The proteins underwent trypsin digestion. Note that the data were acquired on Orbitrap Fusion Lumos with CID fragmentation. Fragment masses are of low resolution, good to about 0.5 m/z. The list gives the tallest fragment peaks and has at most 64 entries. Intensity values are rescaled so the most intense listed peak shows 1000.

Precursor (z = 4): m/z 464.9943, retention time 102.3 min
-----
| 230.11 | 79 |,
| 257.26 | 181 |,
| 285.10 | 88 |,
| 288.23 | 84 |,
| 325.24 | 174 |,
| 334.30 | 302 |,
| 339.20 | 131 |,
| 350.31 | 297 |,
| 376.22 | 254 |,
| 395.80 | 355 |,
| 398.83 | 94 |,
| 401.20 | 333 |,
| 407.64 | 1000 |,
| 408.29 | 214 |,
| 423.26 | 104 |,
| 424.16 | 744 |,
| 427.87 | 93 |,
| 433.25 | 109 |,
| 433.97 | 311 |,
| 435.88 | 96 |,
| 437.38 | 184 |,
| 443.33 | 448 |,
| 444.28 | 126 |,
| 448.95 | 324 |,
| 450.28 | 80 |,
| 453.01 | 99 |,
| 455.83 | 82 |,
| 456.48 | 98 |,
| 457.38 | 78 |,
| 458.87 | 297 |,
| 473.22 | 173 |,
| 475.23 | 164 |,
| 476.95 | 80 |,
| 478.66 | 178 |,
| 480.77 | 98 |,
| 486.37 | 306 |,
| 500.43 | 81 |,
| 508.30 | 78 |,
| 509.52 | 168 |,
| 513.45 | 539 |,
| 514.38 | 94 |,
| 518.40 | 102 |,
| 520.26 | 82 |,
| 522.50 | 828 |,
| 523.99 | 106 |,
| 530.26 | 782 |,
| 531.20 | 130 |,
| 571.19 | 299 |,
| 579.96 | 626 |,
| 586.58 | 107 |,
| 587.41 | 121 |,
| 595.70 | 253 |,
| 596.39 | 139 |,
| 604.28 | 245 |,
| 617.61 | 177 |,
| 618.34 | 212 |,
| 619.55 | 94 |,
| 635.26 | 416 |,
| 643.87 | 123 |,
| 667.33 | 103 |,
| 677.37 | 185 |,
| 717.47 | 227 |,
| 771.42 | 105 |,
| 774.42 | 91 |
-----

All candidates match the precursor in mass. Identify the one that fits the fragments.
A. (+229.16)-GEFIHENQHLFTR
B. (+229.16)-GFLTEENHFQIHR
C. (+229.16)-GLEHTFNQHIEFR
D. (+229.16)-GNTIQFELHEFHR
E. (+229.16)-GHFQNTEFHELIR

E, which is (+229.16)-GHFQNTEFHELIR. Counting the matched b and y ions gives 8 for A, 5 for B, 6 for C, 7 for D and 19 for E.

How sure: confident, 99%
Fragment matches:
288.23,y2
401.20,y3
530.26,y4
667.33,y5
334.30,y5^2+
407.64,y6^2+
579.96,y9^2+
643.87,y10^2+
717.47,y11^2+
424.16,b2
571.19,b3
350.31,b4^2+
595.70,b8^2+
443.33,b9^3+
486.37,b10^3+
522.50,b7^2+ or y8^2+
531.20,y4 isotope